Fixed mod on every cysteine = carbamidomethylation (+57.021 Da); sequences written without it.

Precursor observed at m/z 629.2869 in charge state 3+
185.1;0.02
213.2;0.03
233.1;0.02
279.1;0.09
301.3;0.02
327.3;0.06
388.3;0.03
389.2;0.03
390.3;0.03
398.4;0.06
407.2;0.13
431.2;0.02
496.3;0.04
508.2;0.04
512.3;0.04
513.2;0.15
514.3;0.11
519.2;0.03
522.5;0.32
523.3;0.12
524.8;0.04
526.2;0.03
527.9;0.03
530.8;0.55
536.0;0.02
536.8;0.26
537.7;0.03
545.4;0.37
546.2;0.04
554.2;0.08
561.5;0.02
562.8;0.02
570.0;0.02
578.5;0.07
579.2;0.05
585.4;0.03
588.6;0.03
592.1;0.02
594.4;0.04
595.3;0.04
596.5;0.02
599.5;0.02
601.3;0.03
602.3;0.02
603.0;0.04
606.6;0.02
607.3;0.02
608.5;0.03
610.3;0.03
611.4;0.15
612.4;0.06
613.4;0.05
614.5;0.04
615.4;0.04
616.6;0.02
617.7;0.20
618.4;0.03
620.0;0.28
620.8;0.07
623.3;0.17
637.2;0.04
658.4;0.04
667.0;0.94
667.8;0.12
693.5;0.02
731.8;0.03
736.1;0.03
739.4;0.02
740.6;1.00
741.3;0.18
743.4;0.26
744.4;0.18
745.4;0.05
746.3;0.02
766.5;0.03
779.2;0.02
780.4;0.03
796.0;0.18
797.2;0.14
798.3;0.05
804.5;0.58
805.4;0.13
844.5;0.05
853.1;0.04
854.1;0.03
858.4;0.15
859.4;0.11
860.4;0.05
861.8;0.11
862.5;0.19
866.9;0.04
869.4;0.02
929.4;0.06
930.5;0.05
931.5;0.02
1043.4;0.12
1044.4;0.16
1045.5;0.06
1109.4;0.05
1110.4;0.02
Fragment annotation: 740.6 (y12++), 667.0 (y11++), 804.5 (y13++), 530.8 (y13-H2O+++), 545.4 (y9++), 407.2 (b3), 861.8 (y14++), 279.1 (b2), 554.2 (b4)
Ranking:
1. YDQFSRPPEENNYAR | 0.99
Mods: none | Theoretical neutral mass: 1884.8391 Da | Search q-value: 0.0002

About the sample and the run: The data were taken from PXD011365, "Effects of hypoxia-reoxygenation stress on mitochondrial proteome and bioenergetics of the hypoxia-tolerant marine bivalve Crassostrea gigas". Species sampled: Magallana gigas. Gill mitochondria isolated; total proteins separated by 1D PAGE and in-gel trypsin digested (LTQ Orbitrap Classic), or phosphoproteins enriched with Pro-Q Diamond, short 1D PAGE cleanup, in-gel digestion, StageTips; C18 nanoLC, data-dependent CID MS/MS on LTQ Orbitrap Velos. Sample details: material: gill mitochondria; extract: phosphoprotein-enriched mitochondrial proteins. Proteolysis was carried out with trypsin. Fragments were measured at unit resolution, so match them within 0.5 m/z.